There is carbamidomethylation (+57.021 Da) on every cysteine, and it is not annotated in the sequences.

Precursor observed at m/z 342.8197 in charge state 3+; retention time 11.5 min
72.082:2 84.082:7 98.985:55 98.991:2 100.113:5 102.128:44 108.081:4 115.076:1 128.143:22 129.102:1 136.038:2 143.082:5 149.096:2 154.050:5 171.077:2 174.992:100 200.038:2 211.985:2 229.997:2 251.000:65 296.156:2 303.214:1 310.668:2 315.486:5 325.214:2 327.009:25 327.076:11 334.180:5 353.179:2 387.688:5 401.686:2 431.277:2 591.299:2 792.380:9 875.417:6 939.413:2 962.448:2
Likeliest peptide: SM[Oxidation]SNCQRK
Est. probability: 0.90
Modifications: oxidation on M2
Precursor mass error: -1.0 ppm
Bond coverage: 6 of 7
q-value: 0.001
Protein match: Partner and localizer of BRCA2 (PALB2, Q86YC2)
Residues: 415-422
Protein's organism: Homo sapiens
Measured neutral mass: 1025.437 Da
Residues whose order the peaks leave open: R7-K8
Identified fragments:
  84.082 imm K-NH3
  129.102 y1-H2O
  171.077 b2-CH4SO
  296.156 y4^2
  303.214 y2
  353.179 y5^2
  387.688 y6-H2O^2
  431.277 y3
  591.299 y4
  792.380 y6
  875.417 y7-CH4SO
  939.413 y7

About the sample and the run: Taxonomy: Homo sapiens. Enzymatic digestion was performed using trypsin. Measured on Q Exactive (HCD).